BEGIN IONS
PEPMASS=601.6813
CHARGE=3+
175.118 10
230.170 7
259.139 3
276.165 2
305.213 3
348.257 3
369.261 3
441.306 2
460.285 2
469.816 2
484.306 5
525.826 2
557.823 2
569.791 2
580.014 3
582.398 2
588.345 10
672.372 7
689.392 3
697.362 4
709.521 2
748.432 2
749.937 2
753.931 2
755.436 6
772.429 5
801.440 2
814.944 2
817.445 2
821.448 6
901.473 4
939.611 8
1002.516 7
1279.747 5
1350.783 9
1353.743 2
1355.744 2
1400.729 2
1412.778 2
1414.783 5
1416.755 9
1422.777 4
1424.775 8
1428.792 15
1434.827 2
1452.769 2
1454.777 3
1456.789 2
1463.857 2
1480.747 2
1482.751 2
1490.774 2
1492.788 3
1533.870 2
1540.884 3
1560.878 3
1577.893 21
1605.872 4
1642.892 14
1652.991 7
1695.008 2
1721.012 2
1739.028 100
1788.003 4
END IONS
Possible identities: {"(+304.21)-K(+304.21)TEM(+15.99)TQAITR": "99%"}
Chemical formula: C64[13C]14H137N17[15N]4O24S; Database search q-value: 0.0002; Protein match: Tripartite motif-containing 55 (Trim55, G3X8Y1); Location: 226-235; Protein's organism: Mus musculus; Order taken from the database: T2-E3
Marked peaks: 175.12 (y1), 259.14 (y2-NH3), 276.17 (y2), 305.21 (cleaved tag), 369.26 (b1^2), 460.29 (y4), 484.31 (b3^2), 557.82 (b4^2), 588.35 (y5), 672.37 (b6^2), 689.39 (y6), 709.52 (a1), 755.44 (b8-H2O^2), 772.43 (y7-CH4SO), 901.47 (y8-CH4SO), 939.61 (a3), 1002.52 (y9-CH4SO), 1279.75 (b6-CH4SO), 1350.78 (b7-CH4SO), 1414.78 (b7)

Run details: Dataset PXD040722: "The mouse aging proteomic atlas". Sample origin: Mus musculus. Digestion was done with trypsin. Data acquired on Orbitrap Fusion Lumos.